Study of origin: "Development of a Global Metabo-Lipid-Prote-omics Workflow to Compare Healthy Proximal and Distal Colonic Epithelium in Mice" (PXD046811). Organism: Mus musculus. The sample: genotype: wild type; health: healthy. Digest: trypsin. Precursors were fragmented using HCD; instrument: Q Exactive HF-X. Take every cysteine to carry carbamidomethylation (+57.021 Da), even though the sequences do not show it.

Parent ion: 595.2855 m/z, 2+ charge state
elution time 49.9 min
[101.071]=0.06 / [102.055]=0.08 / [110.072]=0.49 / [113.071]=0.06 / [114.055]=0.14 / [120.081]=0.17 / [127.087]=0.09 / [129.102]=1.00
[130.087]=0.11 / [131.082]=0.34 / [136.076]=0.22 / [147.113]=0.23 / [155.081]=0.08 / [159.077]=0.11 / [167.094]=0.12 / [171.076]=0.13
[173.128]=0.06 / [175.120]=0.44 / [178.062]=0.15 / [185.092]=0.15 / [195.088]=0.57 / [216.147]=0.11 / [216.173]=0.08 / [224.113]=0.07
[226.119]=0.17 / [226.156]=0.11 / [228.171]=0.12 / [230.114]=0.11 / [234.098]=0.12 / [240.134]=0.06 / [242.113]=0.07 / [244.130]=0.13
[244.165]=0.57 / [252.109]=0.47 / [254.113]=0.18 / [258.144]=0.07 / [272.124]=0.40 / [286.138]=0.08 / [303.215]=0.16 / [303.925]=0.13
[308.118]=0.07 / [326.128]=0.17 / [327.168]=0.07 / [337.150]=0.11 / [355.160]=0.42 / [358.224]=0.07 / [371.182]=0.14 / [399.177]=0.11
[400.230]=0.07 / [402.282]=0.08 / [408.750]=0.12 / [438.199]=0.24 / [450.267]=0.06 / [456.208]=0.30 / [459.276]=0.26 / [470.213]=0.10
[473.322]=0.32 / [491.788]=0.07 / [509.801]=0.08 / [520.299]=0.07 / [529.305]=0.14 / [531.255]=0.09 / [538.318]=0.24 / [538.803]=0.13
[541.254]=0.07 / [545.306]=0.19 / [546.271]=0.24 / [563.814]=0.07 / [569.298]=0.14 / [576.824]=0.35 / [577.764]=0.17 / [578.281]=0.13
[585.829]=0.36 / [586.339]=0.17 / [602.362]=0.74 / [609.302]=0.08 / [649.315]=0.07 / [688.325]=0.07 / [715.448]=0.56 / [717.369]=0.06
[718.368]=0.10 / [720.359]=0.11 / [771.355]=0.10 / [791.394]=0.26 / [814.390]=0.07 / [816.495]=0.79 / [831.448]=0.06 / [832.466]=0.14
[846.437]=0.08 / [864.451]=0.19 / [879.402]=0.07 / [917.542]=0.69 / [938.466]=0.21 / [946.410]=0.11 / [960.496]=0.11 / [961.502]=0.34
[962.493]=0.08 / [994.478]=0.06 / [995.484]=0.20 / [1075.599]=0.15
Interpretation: GGHFAAFEEPK [likely]; GHGFAAFEEPK [unlikely]
Neutral mass: 1188.556 Da
Fragment matches for the first candidate:
- 102.055: imm E
- 110.072: imm H
- 120.081: imm F
- 129.102: y1-H2O
- 130.087: y1-NH3
- 147.113: y1
- 224.113: a3
- 226.156: y2-H2O
- 234.098: b3-H2O
- 244.165: y2
- 252.109: b3
- 371.182: a4
- 399.177: b4
- 470.213: b5
- 541.254: b6
- 649.315: y5
- 688.325: b7
- 720.359: y6
- 791.394: y7
- 938.466: y8
- 946.410: b9